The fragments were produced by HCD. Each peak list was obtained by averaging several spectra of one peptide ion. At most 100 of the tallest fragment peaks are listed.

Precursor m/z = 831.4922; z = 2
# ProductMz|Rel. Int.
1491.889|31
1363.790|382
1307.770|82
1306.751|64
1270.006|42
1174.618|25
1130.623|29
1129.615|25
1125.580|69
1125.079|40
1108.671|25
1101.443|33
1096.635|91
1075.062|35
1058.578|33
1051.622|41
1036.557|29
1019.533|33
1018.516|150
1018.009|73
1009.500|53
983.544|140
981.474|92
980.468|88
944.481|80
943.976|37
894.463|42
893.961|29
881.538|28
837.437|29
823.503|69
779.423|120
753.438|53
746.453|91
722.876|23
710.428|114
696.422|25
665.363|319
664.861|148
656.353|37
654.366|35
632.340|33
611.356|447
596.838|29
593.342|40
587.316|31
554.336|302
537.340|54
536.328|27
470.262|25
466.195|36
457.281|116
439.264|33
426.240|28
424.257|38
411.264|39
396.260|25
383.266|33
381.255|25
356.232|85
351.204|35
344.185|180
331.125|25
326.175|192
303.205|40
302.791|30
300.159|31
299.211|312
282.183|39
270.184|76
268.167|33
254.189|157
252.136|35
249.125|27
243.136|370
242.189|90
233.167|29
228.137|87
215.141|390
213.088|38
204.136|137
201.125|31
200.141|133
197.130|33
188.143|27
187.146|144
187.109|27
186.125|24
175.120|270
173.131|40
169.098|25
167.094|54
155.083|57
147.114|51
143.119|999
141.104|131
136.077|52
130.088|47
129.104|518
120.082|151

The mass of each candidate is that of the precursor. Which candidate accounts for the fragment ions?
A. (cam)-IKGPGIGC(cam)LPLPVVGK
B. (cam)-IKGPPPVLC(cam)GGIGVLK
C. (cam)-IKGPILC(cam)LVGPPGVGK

C

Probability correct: 99%
Identified fragments:
- 147.114: y_1 +K
- 204.136: y_2 +G
- 303.205: y_3 +V
- 457.281: y_5 +PG
- 554.336: y_6 +P
- 611.356: y_7 +G
- 710.428: y_8 +V
- 823.503: y_9 +L
- 983.544: y_10 +C(cam)
- 1096.635: y_11 +L
- 1363.790: y_14 +GPI
- 1491.889: y_15 +K
- 746.453: y_15++
- 299.211: b_2 +(cam)-IK
- 356.232: b_3 +G
- 1108.671: b_10
- 129.104: y_1-H2O
- 130.088: y_1-NH3
- 186.125: y_2-H2O
- 187.109: y_2-NH3
- 282.183: b_2-NH3
- 143.119: a_1
- 252.136: int GPP
- 268.167: int GPI
- 270.184: int LVG
- 351.204: int VGPP
- 381.255: int GPIL
- 396.260: int KGPI
- 696.422: int PILC(cam)LV